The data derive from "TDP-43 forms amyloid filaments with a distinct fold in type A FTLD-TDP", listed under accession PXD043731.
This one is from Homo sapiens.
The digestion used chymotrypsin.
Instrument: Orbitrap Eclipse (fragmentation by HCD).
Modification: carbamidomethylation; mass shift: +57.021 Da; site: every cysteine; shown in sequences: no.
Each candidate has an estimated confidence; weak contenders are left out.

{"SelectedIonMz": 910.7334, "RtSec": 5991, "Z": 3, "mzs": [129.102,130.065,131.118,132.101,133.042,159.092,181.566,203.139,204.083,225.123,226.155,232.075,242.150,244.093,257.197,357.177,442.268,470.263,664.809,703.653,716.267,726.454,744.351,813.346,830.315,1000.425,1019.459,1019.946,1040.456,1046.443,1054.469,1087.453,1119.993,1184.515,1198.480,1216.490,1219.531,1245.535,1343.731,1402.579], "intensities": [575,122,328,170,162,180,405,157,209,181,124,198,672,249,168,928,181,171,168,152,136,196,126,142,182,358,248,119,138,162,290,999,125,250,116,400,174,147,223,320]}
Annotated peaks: nothing assigned
Proposed peptides: none found